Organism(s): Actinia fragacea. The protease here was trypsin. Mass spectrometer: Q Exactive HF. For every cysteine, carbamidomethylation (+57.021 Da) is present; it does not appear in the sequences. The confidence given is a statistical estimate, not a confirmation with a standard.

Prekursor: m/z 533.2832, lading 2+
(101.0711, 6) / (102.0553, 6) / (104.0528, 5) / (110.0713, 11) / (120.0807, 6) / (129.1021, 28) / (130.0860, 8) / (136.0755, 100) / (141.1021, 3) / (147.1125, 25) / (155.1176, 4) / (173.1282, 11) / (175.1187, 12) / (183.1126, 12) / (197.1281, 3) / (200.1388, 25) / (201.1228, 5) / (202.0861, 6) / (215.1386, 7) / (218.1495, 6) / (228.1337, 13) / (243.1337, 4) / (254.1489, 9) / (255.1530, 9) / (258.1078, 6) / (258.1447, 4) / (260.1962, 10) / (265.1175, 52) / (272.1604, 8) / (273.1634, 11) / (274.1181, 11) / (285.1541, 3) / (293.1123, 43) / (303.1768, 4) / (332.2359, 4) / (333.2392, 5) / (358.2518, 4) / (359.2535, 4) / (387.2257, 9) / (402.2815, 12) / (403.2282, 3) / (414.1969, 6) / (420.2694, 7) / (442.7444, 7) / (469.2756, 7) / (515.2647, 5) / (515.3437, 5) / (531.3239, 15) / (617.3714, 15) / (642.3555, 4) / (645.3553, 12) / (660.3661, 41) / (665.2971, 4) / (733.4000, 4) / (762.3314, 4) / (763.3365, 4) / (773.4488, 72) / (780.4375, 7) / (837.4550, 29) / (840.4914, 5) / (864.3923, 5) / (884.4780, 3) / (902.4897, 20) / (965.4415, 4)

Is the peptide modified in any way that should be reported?
No modifications to list.

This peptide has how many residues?
The peptide is 8 residues long.

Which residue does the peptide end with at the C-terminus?
K = lysine.

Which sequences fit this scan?
#1 YEIEEVRK [0.99]

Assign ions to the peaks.
102.0553 [imm. E], 129.1021 [y1-H2O], 130.0860 [y1-NH3], 136.0755 [imm. Y], 147.1125 [y1], 215.1386 [EI-CO internal], 243.1337 [EI internal], 265.1175 [a2], 293.1123 [b2], 387.2257 [y6 2+], 402.2815 [y3], 442.7444 [y7-H2O 2+], 531.3239 [y4], 642.3555 [y5-H2O], 660.3661 [y5], 773.4488 [y6], 884.4780 [y7-H2O], 902.4897 [y7]

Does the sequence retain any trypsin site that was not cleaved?
1, located after R7.

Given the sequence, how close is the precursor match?
m/z (calc) = 533.2824; error = +1.5 ppm.

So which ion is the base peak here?
The annotation at m/z 136.0755 is imm. Y, which stands for the immonium ion of tyrosine.